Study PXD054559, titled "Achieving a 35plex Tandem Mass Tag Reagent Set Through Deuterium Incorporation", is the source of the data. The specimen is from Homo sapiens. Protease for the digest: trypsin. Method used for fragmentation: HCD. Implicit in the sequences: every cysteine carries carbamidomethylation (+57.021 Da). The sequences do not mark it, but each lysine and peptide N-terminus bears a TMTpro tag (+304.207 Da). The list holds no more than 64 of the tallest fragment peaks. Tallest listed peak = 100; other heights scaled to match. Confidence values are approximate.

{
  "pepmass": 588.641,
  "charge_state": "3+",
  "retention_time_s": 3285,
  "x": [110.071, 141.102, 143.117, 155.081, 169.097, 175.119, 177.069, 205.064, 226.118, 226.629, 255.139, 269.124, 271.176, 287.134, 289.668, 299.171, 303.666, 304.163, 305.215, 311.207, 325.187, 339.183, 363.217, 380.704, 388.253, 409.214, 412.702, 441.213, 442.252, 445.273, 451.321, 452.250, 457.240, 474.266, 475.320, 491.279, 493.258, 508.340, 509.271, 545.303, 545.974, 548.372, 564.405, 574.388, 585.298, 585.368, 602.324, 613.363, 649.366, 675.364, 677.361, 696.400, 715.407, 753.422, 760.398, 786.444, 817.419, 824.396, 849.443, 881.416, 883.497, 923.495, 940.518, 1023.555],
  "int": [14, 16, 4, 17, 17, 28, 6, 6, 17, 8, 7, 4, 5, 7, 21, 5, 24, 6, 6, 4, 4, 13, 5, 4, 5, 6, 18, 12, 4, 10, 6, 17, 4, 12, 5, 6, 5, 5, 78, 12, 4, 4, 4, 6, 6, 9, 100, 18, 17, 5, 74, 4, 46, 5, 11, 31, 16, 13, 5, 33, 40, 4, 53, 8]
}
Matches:
1. M[Oxidation]GPAM[Oxidation]GPALGAGIER (99%)
PTMs: oxidation on M1 and oxidation on M5 | Chemical formula: C68[13C]7H127N19[15N]2O23S2 | Calculated monoisotopic mass: 1762.9031 Da | Intensity explained: 76% | Bond coverage: 12 of 14 | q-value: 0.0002 | Neutral mass: 1762.901 Da | Residues the ladder does not order: P3-A4, G12-I13
Identified fragments: [(175.119, "y1"), (304.163, "y2"), (474.266, "y4"), (545.303, "y5"), (602.324, "y6"), (715.407, "y7"), (786.444, "y8"), (883.497, "y9"), (442.252, "y9²⁺"), (940.518, "y10"), (452.250, "b1"), (509.271, "b2"), (677.361, "b4"), (824.396, "b5"), (881.416, "b6"), (287.134, "y2-NH3"), (457.240, "y4-NH3"), (585.298, "y6-NH3"), (923.495, "y10-NH3"), (1023.555, "y11-CH4SO"), (445.273, "b2-CH4SO"), (613.363, "b4-CH4SO"), (760.398, "b5-CH4SO"), (817.419, "b6-CH4SO"), (649.366, "a4"), (141.102, "internal-PA-CO"), (155.081, "internal-GP"), (169.097, "internal-PA"), (177.069, "internal-M[Oxidation]G-CO"), (205.064, "internal-M[Oxidation]G"), (226.118, "internal-GPA"), (299.171, "internal-LGAG"), (305.215, "whole tag")]